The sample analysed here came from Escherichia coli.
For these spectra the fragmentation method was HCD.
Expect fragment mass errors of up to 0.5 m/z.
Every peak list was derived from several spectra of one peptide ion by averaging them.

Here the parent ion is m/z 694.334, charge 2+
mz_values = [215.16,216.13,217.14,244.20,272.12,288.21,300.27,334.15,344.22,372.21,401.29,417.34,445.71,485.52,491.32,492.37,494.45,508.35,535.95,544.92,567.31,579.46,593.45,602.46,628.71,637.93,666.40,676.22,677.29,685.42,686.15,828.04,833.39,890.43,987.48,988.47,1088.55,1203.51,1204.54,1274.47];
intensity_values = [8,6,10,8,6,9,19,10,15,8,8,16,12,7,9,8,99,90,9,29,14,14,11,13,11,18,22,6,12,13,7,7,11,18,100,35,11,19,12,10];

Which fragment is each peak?
y4: 567.31
y6 +HE: 833.39
y6++: 417.34
y7 +G: 890.43
y7++: 445.71
y8 +P: 987.48
y8++: 494.45
y9 +T: 1088.55
y9++: 544.92
y10 +D: 1203.51
y10++: 602.46
y11 +A: 1274.47
y11++: 637.93
b3 +IAD: 300.27
b4 +T: 401.29
y8-H2O++: 485.52
y9-H2O++: 535.95
y10-H2O++: 593.45
a3: 272.12
prec-H2O++: 685.42
y8 M+1: 988.47
y10 M+1: 1204.54

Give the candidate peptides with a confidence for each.
IADTPGHEQYTR
Certainty: 0.99
Close rivals: -